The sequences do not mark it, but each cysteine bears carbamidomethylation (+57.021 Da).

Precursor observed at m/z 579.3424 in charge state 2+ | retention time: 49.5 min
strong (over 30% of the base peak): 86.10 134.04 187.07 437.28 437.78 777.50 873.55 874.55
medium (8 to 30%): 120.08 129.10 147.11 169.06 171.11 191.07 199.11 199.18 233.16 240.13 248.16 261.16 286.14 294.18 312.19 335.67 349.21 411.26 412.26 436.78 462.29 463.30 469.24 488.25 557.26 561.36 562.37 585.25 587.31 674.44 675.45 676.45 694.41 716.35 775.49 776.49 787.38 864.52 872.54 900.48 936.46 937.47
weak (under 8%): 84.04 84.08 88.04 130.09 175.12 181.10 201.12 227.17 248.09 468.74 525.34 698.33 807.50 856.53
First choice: EGVPTLVLTTK
Certainty: very strong, 99%
Modifications: none | Elemental formula: C52H92N12O17 | Calculated mass: 1156.6703 Da | Share of listed intensity explained: 29% | Bond coverage: 9 of 10 | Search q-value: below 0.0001 | From protein: Nitroreductase (RAM_35585, A0A9R0P3I8) | Organism: Amycolatopsis mediterranei | Neutral mass: 1156.670 Da | Stretches of unproven order: E1-G2
Marked peaks: 86.10: imm L/I, 187.07: b2, 169.06: b2-H2O, 436.78: y8++, 147.11: y1, 872.54: y8, 129.10: y1-H2O, 462.29: y4, 349.21: y3, 561.36: y5, 674.44: y6, 286.14: b3, 294.18: int PTL-H2O, 775.49: y7, 312.19: int PTL, 411.26: int VPTL, 248.16: y2, 84.08: imm K-NH3, 84.04: imm E-H2O, 130.09: y1-NH3

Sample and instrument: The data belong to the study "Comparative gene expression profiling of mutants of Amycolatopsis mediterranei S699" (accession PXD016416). The sample under study is from Amycolatopsis mediterranei S699. Sample conditions: material: cells. The digest was prepared with trypsin. For these measurements the instrument was Q Exactive.